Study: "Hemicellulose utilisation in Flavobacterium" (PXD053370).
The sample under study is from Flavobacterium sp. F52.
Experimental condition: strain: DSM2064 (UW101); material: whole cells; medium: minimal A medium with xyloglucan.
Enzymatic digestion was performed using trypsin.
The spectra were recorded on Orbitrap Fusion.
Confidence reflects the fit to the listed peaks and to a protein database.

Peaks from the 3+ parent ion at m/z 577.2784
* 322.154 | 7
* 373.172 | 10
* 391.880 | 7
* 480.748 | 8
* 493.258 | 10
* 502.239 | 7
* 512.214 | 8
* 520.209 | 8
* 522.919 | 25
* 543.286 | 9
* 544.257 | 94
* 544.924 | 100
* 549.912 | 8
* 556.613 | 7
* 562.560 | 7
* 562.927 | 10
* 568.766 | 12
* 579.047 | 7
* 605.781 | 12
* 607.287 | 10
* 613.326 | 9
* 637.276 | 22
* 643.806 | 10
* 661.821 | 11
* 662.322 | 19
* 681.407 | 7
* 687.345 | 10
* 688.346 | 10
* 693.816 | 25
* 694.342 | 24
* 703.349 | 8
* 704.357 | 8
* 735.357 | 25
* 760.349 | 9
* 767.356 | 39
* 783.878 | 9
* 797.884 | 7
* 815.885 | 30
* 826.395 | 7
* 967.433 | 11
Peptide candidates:
#1 VPFLDKEFM(ox)DVAM(ox)R [probable, 90%]
Mods: oxidation on M9 and oxidation on M13; Theoretical neutral mass: 1728.8215 Da; Precursor error: -4.7 ppm; Share of listed intensity explained: 42%; Measured neutral mass: 1728.813 Da; Order not fixed by the main ion series: D5-M9, D10-A12, M13-R14
Interpreted peaks: 322.154 -> y2, 543.286 -> y5-CH4SO, 544.257 -> y13 3+, 607.287 -> y5, 637.276 -> y10 2+, 661.821 -> y11-CH4SO 2+, 693.816 -> y11 2+, 735.357 -> y12-CH4SO 2+, 767.356 -> y12 2+, 783.878 -> y13-CH4SO 2+, 815.885 -> y13 2+